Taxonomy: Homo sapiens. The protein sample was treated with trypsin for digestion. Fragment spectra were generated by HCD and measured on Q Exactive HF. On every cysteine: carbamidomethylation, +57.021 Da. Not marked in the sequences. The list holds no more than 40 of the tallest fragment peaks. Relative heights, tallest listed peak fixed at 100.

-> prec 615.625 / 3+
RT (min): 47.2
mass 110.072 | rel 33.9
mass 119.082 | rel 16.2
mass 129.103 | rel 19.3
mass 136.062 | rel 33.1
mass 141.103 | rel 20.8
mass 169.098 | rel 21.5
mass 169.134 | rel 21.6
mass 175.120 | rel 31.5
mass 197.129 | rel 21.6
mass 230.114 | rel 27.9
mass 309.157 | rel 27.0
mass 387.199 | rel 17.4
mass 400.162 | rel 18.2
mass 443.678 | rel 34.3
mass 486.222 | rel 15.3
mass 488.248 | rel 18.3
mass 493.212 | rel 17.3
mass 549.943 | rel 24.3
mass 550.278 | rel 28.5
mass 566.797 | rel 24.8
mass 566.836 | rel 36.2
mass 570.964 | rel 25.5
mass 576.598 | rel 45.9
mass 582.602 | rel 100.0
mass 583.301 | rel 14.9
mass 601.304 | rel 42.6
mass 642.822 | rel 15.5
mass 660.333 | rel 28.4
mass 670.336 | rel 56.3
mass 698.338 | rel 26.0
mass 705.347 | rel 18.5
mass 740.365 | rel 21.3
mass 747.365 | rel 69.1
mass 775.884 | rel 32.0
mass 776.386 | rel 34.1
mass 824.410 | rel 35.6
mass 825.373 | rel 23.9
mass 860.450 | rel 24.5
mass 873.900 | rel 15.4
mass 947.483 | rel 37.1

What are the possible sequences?
VPAAS[Phospho]PSAHSISTATPDR
Reliability: confident, 99%

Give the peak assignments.
* 582.602 = y17 3+
* 747.365 = y7
* 670.336 = y13 2+
* 947.483 = y9
* 824.410 = y17-H3PO4 2+
* 776.386 = y16-H3PO4 2+ iso1
* 110.072 = H immonium
* 775.884 = y16-H3PO4 2+
* 175.120 = y1
* 660.333 = y6
* 860.450 = y8
* 197.129 = b2
* 169.134 = a2
* 740.365 = y15-H3PO4 2+
* 488.248 = y4
* 387.199 = y3
* 493.212 = b10 2+